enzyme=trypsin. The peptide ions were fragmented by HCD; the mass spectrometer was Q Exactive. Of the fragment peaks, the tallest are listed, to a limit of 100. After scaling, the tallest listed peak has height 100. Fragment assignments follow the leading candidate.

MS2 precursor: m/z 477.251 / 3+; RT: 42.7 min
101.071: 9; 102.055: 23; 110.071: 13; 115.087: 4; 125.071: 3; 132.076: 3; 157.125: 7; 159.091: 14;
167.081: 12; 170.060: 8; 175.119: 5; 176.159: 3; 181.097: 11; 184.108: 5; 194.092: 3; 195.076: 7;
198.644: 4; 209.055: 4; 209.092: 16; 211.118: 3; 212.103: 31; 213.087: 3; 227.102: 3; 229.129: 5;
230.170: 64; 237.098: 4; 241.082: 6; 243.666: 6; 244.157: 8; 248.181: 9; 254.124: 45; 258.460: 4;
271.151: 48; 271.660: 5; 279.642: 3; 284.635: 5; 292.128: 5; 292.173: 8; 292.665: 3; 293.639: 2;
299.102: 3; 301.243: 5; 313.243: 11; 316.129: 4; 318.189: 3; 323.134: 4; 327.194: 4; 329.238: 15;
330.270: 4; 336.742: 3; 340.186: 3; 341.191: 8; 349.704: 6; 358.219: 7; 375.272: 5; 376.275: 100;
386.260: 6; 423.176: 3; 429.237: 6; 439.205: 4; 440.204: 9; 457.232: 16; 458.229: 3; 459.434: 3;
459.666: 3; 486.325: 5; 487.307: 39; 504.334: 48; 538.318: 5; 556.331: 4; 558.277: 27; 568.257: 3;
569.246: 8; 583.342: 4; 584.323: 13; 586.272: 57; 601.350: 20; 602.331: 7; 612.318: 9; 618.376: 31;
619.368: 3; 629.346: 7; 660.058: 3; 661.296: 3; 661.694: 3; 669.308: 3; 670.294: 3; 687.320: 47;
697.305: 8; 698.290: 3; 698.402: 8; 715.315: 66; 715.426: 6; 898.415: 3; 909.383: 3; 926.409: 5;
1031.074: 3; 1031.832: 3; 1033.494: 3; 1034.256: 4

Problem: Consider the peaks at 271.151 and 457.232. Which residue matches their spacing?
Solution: The difference is 186.081, which corresponds to tryptophan (W), residue mass 186.079.

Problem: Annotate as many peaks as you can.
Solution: immonium Q (101.071), immonium E (102.055), immonium W (159.091), PN-CO internal (184.108), EP-H2O internal (209.092), PN internal (212.103), EP internal (227.102), intact tag (230.170), y(2)-NH3++ (244.157), b(2)-NH3 (254.124), b(2) (271.151), b(4)-H2O++ (284.635), b(4)++ (293.639), WE internal (316.129), y(4)-NH3++ (349.704), y(4)++ (358.219), y(1) (376.275), a(3) (429.237), b(3)-NH3 (440.204), b(3) (457.232), y(2)-H2O (486.325), y(2)-NH3 (487.307), y(2) (504.334), a(4) (558.277), b(4)-H2O (568.257), b(4)-NH3 (569.246), b(4) (586.272), y(3)-NH3 (601.350), y(3) (618.376), a(5) (687.320), b(5)-H2O (697.305), b(5)-NH3 (698.290), y(4)-NH3 (698.402), b(5) (715.315), y(4) (715.426), a(7) (898.415), b(7)-NH3 (909.383), b(7) (926.409)

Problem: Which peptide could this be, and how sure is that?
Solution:
1) NRWEEPNQK(tmt), 99%